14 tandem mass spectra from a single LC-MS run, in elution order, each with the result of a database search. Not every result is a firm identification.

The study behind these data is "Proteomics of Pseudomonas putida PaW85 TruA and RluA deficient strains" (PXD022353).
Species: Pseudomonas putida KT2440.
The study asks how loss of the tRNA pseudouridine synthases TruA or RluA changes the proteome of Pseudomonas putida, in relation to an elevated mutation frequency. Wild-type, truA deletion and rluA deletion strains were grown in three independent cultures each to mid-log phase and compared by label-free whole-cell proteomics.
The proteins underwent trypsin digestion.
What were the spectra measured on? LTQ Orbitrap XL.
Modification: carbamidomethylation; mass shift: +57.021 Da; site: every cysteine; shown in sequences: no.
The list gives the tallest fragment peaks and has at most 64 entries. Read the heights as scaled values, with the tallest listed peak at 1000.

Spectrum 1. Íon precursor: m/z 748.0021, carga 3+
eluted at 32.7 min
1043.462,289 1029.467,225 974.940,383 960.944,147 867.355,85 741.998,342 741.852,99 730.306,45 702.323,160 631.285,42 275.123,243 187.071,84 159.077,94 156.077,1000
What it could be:
1) DASDEEIAHRHIHGEGGHHH at M+1: 70%
2) DASEEEIAHRHVHGEGGHHH at M+1: 15%
More than one peptide fits the precursor and some of the fragments.
Fragment matches, assuming the first:
y1	156.077
a2	159.077
b2	187.071
y2-H2O	275.123
b11 2+	631.285
y7	730.306
precursor-NH3 3+	741.998
y8	867.355
b18 2+	974.940
b19 2+	1043.462

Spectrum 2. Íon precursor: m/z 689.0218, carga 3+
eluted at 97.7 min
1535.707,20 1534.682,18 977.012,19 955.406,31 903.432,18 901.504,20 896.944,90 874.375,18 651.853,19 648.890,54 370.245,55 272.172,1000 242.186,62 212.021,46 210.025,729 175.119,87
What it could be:
1) LKQLVDEKHVEGWDDPR at M+1: 50%
2) LKQLVDEKHVDAWDDPR at M+1: 40%
More than one peptide fits the precursor and some of the fragments.
Fragment matches, assuming the first:
y1	175.119
b2	242.186
y2	272.172
b3	370.245
b11-NH3 2+	651.853
y7	874.375
b15 2+	896.944
y15-NH3 2+	903.432

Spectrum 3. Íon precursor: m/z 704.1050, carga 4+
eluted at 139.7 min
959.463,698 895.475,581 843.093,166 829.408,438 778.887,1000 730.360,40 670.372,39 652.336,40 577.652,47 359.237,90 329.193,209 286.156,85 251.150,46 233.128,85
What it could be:
1) VWLRDPQPYTPATDRQDEIGDIAR at M+1: 90%
Intensity explained: 88%
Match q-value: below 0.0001
Taxon: Pseudomonas putida
Fragment matches:
b2	286.156
y3	359.237
b5	670.372
y13 2+	730.360
y14 2+	778.887
y15 2+	829.408
y22 3+	843.093
b7	895.475
y17 2+	959.463

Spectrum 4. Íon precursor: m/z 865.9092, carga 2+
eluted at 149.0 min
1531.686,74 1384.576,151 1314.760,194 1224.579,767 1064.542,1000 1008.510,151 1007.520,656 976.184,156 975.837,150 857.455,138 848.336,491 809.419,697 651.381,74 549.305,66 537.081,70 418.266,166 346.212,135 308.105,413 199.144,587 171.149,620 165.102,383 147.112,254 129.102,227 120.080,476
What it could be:
1) VVFCCGPTPYMTAVK at M+1: 99%
Intensity explained: 75%
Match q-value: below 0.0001
Taxon: Pseudomonas putida
Fragment matches:
immonium F	120.080
y1-H2O	129.102
y1	147.112
a2	171.149
b2	199.144
internal-FC	308.105
b3	346.212
y4	418.266
y5	549.305
y7	809.419
y9	1007.520
y10	1064.542
y11	1224.579

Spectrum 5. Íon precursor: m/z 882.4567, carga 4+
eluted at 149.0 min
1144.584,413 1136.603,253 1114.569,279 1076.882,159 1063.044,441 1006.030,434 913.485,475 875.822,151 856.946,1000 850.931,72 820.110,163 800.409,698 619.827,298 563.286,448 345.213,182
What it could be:
1) GKLFVEHGQEIYNGQIIGLNSRDNDLGVNPTK at M+1: 50%
2) GKLFIEHGQDIYNGQIIGLNSRDNDLGVNPTK at M+1: 40%
More than one peptide fits the precursor and some of the fragments.
Fragment matches, assuming the first:
y3	345.213
b10 2+	563.286
b11 2+	619.827
y15 2+	800.409
b15 2+	850.931
y16 2+	856.946
y17 2+	913.485
y19 2+	1006.030
y20 2+	1063.044
y21 2+	1144.584

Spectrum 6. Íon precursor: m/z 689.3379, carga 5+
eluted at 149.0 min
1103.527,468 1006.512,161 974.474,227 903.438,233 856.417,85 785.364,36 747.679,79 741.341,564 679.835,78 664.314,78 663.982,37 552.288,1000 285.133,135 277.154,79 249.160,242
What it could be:
1) HFHAPGGN[Deamidated]GVRVDSHLYSGYSVPPNYDSLIGK at M+1: 55%
Fragment matches:
internal-LY-CO	249.160
internal-LY	277.154
b2	285.133
y10 2+	552.288
b19 3+	663.982
b13-H2O 2+	664.314
b15 2+	785.364
y9	1006.512

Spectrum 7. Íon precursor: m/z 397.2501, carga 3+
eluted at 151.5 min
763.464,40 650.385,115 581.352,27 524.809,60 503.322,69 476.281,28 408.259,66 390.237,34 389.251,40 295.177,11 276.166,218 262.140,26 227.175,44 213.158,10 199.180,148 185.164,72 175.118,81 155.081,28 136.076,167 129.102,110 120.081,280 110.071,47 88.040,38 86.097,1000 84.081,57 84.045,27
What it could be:
1) QAILLFIKDK at M+1: 99%
Intensity explained: 73%
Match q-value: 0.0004
Taxon: Pseudomonas putida
Fragment matches:
immonium Q-NH3	84.045
immonium K-NH3	84.081
immonium L/I	86.097
immonium D	88.040
immonium F	120.081
y1-H2O	129.102
internal-IL-CO	199.180
internal-IL	227.175
y2	262.140
b3-H2O	295.177
y3	390.237
b4-H2O	408.259
y4	503.322
y5	650.385
y6	763.464

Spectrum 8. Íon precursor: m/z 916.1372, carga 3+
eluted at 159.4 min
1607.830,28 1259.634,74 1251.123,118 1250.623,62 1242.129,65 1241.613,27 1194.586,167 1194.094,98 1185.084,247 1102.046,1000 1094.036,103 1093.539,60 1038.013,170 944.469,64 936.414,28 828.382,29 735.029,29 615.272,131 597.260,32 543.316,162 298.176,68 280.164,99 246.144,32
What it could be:
1) ASINNDPHSPLLPLHPENAGQPSLVGA at M+1: 90%
Intensity explained: 93%
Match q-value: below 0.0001
Taxon: Pseudomonas putida
Fragment matches:
y3	246.144
internal-SPL-H2O	280.164
internal-SPL	298.176
y6	543.316
b6-H2O	597.260
b6	615.272
b9	936.414
b20 2+	1038.013
b21-NH3 2+	1093.539
b21-NH3 2+ isotope	1094.036
b21 2+	1102.046
b23-H2O 2+	1185.084
b23 2+	1194.094
b23 2+ isotope	1194.586
b12-H2O	1241.613
b24 2+	1250.623
b24 2+ isotope	1251.123
b12	1259.634

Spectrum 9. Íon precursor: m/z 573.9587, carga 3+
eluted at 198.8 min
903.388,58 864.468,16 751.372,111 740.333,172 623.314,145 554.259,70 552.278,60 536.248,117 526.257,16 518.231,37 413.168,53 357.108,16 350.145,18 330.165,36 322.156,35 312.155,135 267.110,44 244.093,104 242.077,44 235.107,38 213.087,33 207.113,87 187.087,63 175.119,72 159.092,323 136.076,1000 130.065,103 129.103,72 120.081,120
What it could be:
1) DTLLPDEALQAYVDR at M+1: 90%
Intensity explained: 56%
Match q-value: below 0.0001
Taxon: Pseudomonas putida
Fragment matches:
immonium Y	136.076
y1	175.119
internal-AY-CO	207.113
internal-PD	213.087
internal-AY	235.107
y5 2+	312.155
b3	330.165
internal-PDEA	413.168
y4	552.278
y5	623.314
y6	751.372
y7	864.468

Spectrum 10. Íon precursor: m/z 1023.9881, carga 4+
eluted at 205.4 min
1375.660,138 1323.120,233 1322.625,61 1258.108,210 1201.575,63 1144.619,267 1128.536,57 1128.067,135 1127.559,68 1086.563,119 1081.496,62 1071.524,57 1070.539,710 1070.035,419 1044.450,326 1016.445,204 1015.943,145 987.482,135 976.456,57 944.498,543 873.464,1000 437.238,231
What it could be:
1) DKKDNCIIVCSIEN[Deamidated]FDPMGVHTGDSITVAPAQTLTDK at M+2: 35%
2) DKKDNCIIVCSIENFDPMGVHTGDSITVAPAQTLTDK at M+3: 25%
The extra dalton could be deamidation or an isotope peak.
Fragment matches, assuming the first:
y8 2+	437.238
y8	873.464
y9	944.498
b8	987.482
b17-H2O 2+	1016.445
y21 2+	1070.035
y21 2+ isotope	1070.539
b9	1086.563
y22 2+	1127.559
y22 2+ isotope	1128.067
y11	1144.619
y25 2+	1323.120

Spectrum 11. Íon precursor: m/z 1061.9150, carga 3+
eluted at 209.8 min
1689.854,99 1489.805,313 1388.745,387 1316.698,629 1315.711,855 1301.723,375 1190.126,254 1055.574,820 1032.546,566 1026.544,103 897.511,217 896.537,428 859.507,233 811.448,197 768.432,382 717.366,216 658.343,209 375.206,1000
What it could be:
1) AELRGQIKPGDTLIEATSGNTGIALAMAAAIK at M+2: 90%
Intensity explained: 46%
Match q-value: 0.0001
Taxon: Pseudomonas putida
Fragment matches:
b7	768.432
b15 2+	811.448
y9	859.507
b8	896.537
b20 2+	1026.544
precursor-NH3 3+	1055.574
y14	1301.723
y15	1388.745
y16	1489.805
y18	1689.854

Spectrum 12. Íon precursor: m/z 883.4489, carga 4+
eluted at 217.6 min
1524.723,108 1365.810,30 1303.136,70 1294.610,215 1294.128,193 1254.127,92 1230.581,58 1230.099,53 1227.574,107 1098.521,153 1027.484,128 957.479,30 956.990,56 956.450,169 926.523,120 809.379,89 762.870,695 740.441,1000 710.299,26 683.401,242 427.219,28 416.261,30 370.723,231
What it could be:
1) QGAQLLHFQPAGERPWLWCAEQWPQVGAIR at M+1: 55%
Fragment matches:
y7 2+	370.723
y4	416.261
y7	740.441
y8	926.523
b17-NH3 2+	956.990
b21-NH3 2+	1230.099
y21 2+	1254.127
b22-NH3 2+	1294.128

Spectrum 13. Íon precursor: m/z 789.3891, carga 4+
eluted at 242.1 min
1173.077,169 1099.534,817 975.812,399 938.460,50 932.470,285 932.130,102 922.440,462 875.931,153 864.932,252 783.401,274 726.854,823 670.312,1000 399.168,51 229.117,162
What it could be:
1) EVMGAIAHFPGTVDYILGEYDRVTTEGGR at M+1: 50%
2) EVMGAIAHFPGTVDYIISEYDRVTAEGGR at M+1: 40%
More than one peptide fits the precursor and some of the fragments.
Fragment matches, assuming the first:
b2	229.117
b4-H2O	399.168
y12 2+	670.312
y13 2+	726.854
y14 2+	783.401
y15 2+	864.932
y16 2+	922.440
y26 3+	932.130
y26 3+ isotope	932.470
b9-H2O	938.460
y27 3+	975.812
y20 2+	1099.534
y21 2+	1173.077

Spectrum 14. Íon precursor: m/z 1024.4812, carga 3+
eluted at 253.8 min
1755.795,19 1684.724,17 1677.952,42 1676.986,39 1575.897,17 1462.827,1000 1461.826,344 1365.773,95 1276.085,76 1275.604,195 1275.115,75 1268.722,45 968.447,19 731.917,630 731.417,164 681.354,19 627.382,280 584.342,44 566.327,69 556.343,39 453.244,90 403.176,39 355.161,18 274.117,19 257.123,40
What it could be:
1) WSFTPEQIAAAIATGDEWQLDDANGAHR at M+1: 60%
Fragment matches:
b2	274.117
b3-H2O	403.176
y9	968.447
y24 2+	1275.115
y15	1684.724
y16	1755.795